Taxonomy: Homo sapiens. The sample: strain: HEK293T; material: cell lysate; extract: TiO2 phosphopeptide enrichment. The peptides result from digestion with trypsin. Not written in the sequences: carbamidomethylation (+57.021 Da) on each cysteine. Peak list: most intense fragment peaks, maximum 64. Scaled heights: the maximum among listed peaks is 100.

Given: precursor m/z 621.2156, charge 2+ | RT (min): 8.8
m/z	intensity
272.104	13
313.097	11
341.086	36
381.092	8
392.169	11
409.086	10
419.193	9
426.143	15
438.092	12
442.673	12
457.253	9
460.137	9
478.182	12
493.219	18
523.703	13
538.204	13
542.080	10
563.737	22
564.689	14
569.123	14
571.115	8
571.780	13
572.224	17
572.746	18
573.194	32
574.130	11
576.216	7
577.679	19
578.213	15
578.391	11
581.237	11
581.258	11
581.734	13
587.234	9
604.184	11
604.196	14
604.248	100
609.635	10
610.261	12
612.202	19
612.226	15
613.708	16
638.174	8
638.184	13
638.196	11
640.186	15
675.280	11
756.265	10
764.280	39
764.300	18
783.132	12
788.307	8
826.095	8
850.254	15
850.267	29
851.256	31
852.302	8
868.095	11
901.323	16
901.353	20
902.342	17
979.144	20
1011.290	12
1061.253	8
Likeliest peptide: PY[+79.9663]HCPDCGR (0.98)
Modifications: phosphorylation on Y2
Explained intensity: 30%
Backbone bonds with an ion: 4 of 8
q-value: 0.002
Protein match: Zinc finger protein 689 (ZNF689, Q96CS4)
Position in protein: 232-240
Organism: Homo sapiens
Order not fixed by the main ion series: P1-Y2, P5-D6, C7-R9
Peak labels:
m/z 313.10: a2
m/z 341.09: b2
m/z 392.17: y3
m/z 460.14: b3-H2O
m/z 572.22: parent-H3PO4++
m/z 604.25: y5
m/z 612.20: parent-H2O++
m/z 638.17: internal Y[+79.9663]HCP
m/z 638.18: b4
m/z 764.28: y6
m/z 850.25: b6
m/z 901.35: y7